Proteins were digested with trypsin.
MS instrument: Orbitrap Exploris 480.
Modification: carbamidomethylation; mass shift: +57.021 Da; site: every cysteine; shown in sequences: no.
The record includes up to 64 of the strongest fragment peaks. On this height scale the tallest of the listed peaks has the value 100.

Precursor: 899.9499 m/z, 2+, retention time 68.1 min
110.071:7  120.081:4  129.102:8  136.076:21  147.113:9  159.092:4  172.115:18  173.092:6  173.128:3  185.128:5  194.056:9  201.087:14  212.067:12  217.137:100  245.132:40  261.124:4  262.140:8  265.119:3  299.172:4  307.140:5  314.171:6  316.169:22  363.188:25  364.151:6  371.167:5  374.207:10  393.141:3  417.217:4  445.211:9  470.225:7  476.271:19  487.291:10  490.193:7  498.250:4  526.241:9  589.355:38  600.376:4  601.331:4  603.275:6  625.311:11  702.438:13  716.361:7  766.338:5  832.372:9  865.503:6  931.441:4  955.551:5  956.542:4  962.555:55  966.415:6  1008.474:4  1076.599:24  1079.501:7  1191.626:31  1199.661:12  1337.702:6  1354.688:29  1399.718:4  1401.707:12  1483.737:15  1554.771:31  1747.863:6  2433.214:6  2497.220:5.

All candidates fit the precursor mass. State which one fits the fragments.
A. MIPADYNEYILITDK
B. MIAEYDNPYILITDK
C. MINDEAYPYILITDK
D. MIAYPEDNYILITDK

MIAEYDNPYILITDK, labeled B.

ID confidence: very strong
Ion assignments:
mz,ion
129.102,y1-H2O
136.076,imm. Y
147.113,y1
173.092,int AE-CO
185.128,int IA
201.087,int AE
217.137,a2
245.132,b2
261.124,int PY
262.140,y2
314.171,int IAE
316.169,b3
363.188,y3
364.151,int AEY
374.207,int PYI
393.141,int YDN
417.217,a4
445.211,b4
476.271,y4
487.291,int PYIL
490.193,int YDNP
589.355,y5
600.376,int PYILI
702.438,y6
865.503,y7
962.555,y8
1076.599,y9
1191.626,y10
1354.688,y11
1483.737,y12
1554.771,y13